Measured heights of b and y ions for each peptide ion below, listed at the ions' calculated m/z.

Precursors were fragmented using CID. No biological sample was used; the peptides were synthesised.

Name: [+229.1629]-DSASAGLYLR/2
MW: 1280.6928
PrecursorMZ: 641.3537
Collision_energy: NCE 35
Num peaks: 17
288.203 40 y2
345.197 400 b1
432.229 170 b2
451.266 60 y3
503.266 170 b3
564.350 50 y4
590.298 180 b4
621.372 150 y5
661.335 130 b5
692.409 130 y6
718.357 619 b6
779.441 250 y7
831.441 999 b7
850.478 260 y8
937.510 809 y9
994.504 759 b8
1107.588 380 b9

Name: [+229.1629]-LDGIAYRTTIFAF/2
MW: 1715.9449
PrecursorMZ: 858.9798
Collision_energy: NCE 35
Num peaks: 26
343.254 90 b1
384.192 10 y3
458.281 519 b2
509.771 60 y8 2+
515.303 90 b3
545.290 10 y9 2+
560.322 20 b8 2+
598.324 10 y5
601.832 40 y10 2+
610.845 130 b9 2+
628.387 150 b4
630.343 20 y11 2+
667.388 130 b10 2+
687.856 30 y12 2+
699.424 190 b5
740.922 779 b11 2+
776.440 999 b12 2+
862.487 30 b6
1018.588 100 b7
1089.573 140 y9
1202.657 30 y10
1220.684 20 b9
1259.678 549 y11
1333.768 40 b10
1374.705 130 y12
1480.836 20 b11

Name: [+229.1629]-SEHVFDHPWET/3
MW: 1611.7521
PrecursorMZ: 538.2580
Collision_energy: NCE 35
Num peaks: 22
249.108 20 y2
292.156 204 b3 2+
341.690 224 b4 2+
415.224 41 b5 2+
435.187 20 y3
446.245 448 b2
466.201 61 y7 2+
472.737 163 b6 2+
515.735 82 y8 2+
532.240 408 y4
541.267 82 b7 2+
583.304 204 b3
584.265 61 y9 2+
589.793 41 b8 2+
669.299 143 y5
682.372 387 b4
747.354 999 b10 2+
784.326 20 y6
829.441 20 b5
931.394 122 y7
944.468 82 b6
1030.463 41 y8

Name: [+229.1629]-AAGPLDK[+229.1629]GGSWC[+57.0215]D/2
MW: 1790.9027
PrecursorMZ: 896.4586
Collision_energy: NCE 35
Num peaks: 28
294.075 10 y2
301.207 100 b1
372.244 130 b2
429.266 110 b3
526.319 10 b4
556.347 110 b7 2+
584.858 90 b8 2+
613.369 100 b9 2+
633.803 20 y9 2+
639.403 120 b5
656.885 150 b10 2+
681.230 10 y6
682.329 70 y10 2+
710.840 40 y11 2+
746.359 40 y12 2+
749.925 150 b11 2+
754.430 999 b6
829.940 450 b12 2+
1038.488 939 y7
1111.688 50 b7
1153.515 120 y8
1168.709 20 b8
1225.730 10 b9
1266.599 20 y9
1312.763 10 b10
1363.651 120 y10
1420.673 150 y11
1491.710 140 y12

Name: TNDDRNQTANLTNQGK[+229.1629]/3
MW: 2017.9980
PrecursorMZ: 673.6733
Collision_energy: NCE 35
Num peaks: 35
281.182 18 y3 2+
301.630 36 b5 2+
331.125 18 b3
338.203 54 y4 2+
376.276 214 y1
388.727 71 y5 2+
422.681 18 b7 2+
433.297 999 y2
445.269 89 y6 2+
446.152 18 b4
473.205 54 b8 2+
502.290 143 y7 2+
508.723 36 b9 2+
537.809 161 y8 2+
561.356 392 y3
565.745 125 b10 2+
588.333 89 y9 2+
602.253 89 b5
622.287 606 b11 2+
652.362 963 y10 2+
716.296 36 b6
729.832 143 b13 2+
776.446 428 y5
787.434 54 y12 2+
793.861 624 b14 2+
822.372 107 b15 2+
844.354 125 b7
889.530 54 y6
902.461 71 y14 2+
945.402 89 b8
1003.573 36 y7
1016.439 125 b9
1130.482 71 b10
1243.566 89 b11
1344.614 36 b12

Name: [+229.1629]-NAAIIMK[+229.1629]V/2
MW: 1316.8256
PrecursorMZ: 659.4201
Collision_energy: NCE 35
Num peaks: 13
344.213 380 b1
415.250 420 b2
475.344 270 y2
486.287 719 b3
599.371 689 b4
600.881 999 b7 2+
606.385 559 y3
712.456 460 b5
719.469 749 y4
832.553 490 y5
843.496 210 b6
903.590 480 y6
974.627 310 y7

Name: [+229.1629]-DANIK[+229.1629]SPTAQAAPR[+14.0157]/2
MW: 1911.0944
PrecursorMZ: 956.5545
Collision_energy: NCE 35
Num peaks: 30
345.197 50 b1
416.234 10 b2
428.262 10 y4
530.277 60 b3
556.320 10 y5
627.357 20 y6
635.377 40 y10 2+
643.361 50 b4
678.898 20 b9 2+
691.919 40 y11 2+
728.405 10 y7
742.927 110 b10 2+
748.941 30 y12 2+
778.446 150 b11 2+
784.460 999 y13 2+
813.964 250 b12 2+
825.458 140 y8
862.491 10 b13 2+
912.490 200 y9
1000.619 100 b5
1087.651 60 b6
1269.748 90 y10
1285.752 10 b8
1356.789 10 b9
1382.832 30 y11
1484.847 10 b10
1496.875 20 y12
1555.884 20 b11
1567.912 70 y13
1626.922 60 b12

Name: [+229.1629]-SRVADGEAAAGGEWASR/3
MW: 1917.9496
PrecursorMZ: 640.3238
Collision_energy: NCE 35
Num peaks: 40
237.155 50 b2 2+
262.151 20 y2
286.690 30 b3 2+
317.202 20 b1
322.208 50 b4 2+
333.188 30 y3
379.722 999 b5 2+
408.232 70 b6 2+
417.199 30 y8 2+
472.754 410 b7 2+
473.303 180 b2
508.272 260 b8 2+
519.267 330 y4
543.791 629 b9 2+
552.757 20 y11 2+
572.372 20 b3
579.309 450 b10 2+
581.268 20 y12 2+
607.820 180 b11 2+
643.409 20 b4
648.310 30 y5
700.852 629 b13 2+
705.331 130 y6
758.436 90 b5
762.353 569 y7
793.892 130 b14 2+
801.885 20 y16 2+
815.457 40 b6
829.410 120 b15 2+
833.390 380 y8
872.926 110 b16 2+
904.427 180 y9
944.500 70 b7
975.464 170 y10
1015.537 60 b8
1086.574 50 b9
1104.507 20 y11
1157.611 10 b10
1161.528 390 y12
1400.697 10 b13

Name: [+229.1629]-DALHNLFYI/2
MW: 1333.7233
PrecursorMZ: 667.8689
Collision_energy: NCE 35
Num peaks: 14
295.165 90 y2
333.692 60 b4 2+
345.197 10 b1
390.714 370 b5 2+
416.234 20 b2
442.234 20 y3
447.256 729 b6 2+
520.790 999 b7 2+
529.318 90 b3
602.322 669 b8 2+
780.420 50 b5
806.420 20 y6
893.504 120 b6
1040.573 70 b7

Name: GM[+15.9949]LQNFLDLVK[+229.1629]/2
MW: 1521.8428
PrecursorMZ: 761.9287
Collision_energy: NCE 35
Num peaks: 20
318.148 19 b3
376.276 999 y1
446.207 38 b4
475.344 377 y2
539.329 19 y7 2+
560.250 113 b5
588.428 207 y3
603.358 75 y8 2+
659.900 189 y9 2+
703.455 434 y4
707.318 151 b6
733.418 132 y10 2+
816.539 264 y5
820.402 207 b7
935.429 75 b8
963.608 151 y6
1048.513 207 b9
1077.651 170 y7
1147.582 490 b10
1205.709 38 y8

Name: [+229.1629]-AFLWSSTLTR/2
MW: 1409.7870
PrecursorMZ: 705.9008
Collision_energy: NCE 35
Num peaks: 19
276.167 40 y2
301.207 420 b1
389.251 20 y3
425.725 10 y7 2+
448.276 609 b2
482.267 10 y8 2+
490.298 50 y4
561.360 849 b3
577.330 140 y5
664.362 460 y6
747.439 450 b4
834.471 320 b5
850.442 999 y7
921.503 180 b6
963.526 629 y8
1022.551 210 b7
1110.594 839 y9
1135.635 200 b8
1236.683 190 b9